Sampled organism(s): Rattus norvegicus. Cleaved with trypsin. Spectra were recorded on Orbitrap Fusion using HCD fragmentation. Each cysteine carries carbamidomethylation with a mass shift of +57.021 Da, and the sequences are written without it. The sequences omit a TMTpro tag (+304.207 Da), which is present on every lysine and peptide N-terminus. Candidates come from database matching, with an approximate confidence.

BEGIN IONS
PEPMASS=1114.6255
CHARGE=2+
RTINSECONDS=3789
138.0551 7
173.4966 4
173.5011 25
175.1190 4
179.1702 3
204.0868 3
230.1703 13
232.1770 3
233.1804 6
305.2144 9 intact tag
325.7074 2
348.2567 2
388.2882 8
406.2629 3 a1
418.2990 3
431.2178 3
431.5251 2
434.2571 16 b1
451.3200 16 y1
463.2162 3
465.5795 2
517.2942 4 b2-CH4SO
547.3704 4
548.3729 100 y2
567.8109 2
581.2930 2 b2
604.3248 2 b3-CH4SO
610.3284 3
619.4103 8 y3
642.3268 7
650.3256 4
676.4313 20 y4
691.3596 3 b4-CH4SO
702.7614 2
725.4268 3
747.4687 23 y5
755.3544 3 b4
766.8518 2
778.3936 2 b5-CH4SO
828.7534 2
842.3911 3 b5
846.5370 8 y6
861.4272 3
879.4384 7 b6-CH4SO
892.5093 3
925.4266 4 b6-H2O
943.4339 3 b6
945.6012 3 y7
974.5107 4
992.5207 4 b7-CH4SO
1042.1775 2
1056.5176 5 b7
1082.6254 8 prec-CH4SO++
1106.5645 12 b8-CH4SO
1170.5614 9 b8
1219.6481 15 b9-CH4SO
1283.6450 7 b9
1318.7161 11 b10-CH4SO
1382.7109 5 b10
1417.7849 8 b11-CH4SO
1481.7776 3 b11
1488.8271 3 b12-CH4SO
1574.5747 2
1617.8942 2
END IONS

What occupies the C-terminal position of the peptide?
K (lysine).

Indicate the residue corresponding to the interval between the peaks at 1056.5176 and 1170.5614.
Peak-to-peak difference 114.0438; matches asparagine (N), residue mass 114.0429.

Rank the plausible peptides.
EM(ox)SSSTLNLVVAGAPK
Match confidence: 99%

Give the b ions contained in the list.
b1, b2, b4, b5, b6, b7, b8, b9, b10 and b11.

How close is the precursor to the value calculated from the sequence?
The calculated m/z equals 1114.6262; accordingly, the error equals -0.7 ppm.